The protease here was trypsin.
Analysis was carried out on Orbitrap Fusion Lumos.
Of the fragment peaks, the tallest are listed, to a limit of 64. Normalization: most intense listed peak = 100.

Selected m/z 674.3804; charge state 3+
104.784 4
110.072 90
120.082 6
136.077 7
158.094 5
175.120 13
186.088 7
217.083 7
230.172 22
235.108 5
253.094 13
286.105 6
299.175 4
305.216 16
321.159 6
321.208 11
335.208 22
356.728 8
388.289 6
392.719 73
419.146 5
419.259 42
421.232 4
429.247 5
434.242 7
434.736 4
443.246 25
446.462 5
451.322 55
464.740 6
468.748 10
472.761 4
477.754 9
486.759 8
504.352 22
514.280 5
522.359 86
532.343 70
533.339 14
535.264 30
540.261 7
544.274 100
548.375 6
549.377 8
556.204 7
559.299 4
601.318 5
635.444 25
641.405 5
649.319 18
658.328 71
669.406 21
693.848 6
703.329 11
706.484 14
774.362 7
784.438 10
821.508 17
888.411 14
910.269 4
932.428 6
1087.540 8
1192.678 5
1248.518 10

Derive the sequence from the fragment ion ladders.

The neutral mass calculated from the precursor m/z 674.3804 and charge 3+ is 2020.119 Da.

y ions: C-terminus first, starting mass water plus a proton (19.018):
y1 451.322: +432.304 = K(+304.21)
y2 522.359: +71.037 = A
y3 635.444: +113.085 = L/I
y4 706.484: +71.040 = A
y5 821.508: +115.024 = D
Gap from the last y ion to MH+: 1199.62 = an open gap

b series, read from the N-terminus, beginning at a proton (1.007):
b1 419.259: +418.252 = N with the terminal +304.21
b2 532.343: +113.084 = L/I
b3 669.406: +137.063 = H
b4 784.438: +115.032 = D
b? 1087.540: +303.102 = an open gap

Across the two ladders, b 1087.540 to the complement of y 821.508: 113.09 = L/I

Combined: (tmtpro)-NLHD(303.102 Da)LDALAK(tmtpro). These steps give only the mass of each gap. Leu and Ile weigh the same, so both are written L.

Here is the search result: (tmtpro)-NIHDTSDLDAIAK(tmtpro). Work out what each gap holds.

Gap 303.102 -> TSD (303.107)
The whole peptide comes to 2020.109 Da, against 2020.119 measured.

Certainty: 99%
Interpreted peaks: imm. H = 110.07, internal DT = 217.08, internal HD = 253.09, tag ion = 305.22, b3^2 = 335.21, b4^2 = 392.72, internal DTSD = 419.15, b1 = 419.26, b5-18^2 = 434.24, b5^2 = 443.25, y1 = 451.32, b6-18^2 = 477.75, b6^2 = 486.76, a2 = 504.35, y2 = 522.36, b2 = 532.34, b7-18^2 = 535.26, b7^2 = 544.27, y3 = 635.44, a3 = 641.41, b9-18^2 = 649.32, b9^2 = 658.33, b3 = 669.41, b10^2 = 693.85, y4 = 706.48, b4 = 784.44, y5 = 821.51, b7 = 1087.54